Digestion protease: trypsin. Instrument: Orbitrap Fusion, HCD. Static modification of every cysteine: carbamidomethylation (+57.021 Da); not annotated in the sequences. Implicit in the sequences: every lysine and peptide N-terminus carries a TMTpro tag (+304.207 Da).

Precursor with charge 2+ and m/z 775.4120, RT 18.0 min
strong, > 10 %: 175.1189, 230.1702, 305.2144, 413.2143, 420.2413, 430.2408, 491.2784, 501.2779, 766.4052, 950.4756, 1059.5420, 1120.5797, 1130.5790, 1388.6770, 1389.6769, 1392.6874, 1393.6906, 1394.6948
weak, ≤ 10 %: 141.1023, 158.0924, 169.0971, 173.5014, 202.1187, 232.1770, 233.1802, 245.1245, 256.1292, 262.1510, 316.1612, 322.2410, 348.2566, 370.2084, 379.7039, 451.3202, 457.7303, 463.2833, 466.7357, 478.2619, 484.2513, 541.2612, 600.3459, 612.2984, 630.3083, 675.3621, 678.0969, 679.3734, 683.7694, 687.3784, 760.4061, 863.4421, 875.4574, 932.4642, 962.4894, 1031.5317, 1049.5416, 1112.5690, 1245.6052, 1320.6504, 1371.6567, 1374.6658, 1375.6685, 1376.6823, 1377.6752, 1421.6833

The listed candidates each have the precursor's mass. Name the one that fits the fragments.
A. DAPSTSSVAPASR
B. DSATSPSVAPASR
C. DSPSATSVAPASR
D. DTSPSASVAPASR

A
b and y ions matched in the spectrum: 17 for A, 13 for B, 12 for C and 13 for D.

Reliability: 0.99
Annotation: 1130.5790 = y(12) | 420.2413 = b(1) | 1059.5420 = y(11) | 491.2784 = b(2) | 175.1189 = y(1) | 430.2408 = y(4) | 413.2143 = y(4)-NH3 | 501.2779 = y(5) | 766.4052 = prec-H2O^2+ | 1120.5797 = b(9) | 305.2144 = intact tag | 950.4756 = b(7) | 1049.5416 = b(8) | 932.4642 = b(7)-H2O | 463.2833 = a(2) | 1112.5690 = y(12)-H2O | 484.2513 = y(5)-NH3 | 256.1292 = int(APS) | 675.3621 = b(4) | 687.3784 = y(7) | 600.3459 = y(6) | 875.4574 = y(9) | 169.0971 = int(AP) | 1031.5317 = b(8)-H2O | 962.4894 = y(10) | 262.1510 = y(2) | 245.1245 = y(2)-NH3 | 141.1023 = int(AP-CO) | 863.4421 = b(6) | 158.0924 = y(1)-NH3 | 316.1612 = y(3)-NH3